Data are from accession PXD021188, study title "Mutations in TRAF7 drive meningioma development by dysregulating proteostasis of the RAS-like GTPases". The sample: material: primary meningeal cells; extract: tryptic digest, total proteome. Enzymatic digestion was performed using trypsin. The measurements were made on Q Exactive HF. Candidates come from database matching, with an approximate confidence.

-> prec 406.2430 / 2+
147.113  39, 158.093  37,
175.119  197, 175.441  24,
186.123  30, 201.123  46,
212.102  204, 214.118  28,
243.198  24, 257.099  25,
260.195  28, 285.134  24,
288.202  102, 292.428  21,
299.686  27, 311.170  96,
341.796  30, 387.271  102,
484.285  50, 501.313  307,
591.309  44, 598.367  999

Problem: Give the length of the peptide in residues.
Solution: 7 residues in total.

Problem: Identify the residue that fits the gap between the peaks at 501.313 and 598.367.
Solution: The gap amounts to 97.054; the matching residue is proline (P) at residue mass 97.053.

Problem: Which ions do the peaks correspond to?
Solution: 158.093: y1-NH3, 175.119: y1, 186.123: a2, 212.102: internal NP, 214.118: b2, 299.686: y5(2+), 311.170: b3, 484.285: y4-NH3, 501.313: y4, 598.367: y5

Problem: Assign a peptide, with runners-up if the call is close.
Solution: {"VNPTKPR": "fairly confident"}

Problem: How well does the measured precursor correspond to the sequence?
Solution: The theoretical m/z is 406.2429, which gives an error of +0.3 ppm.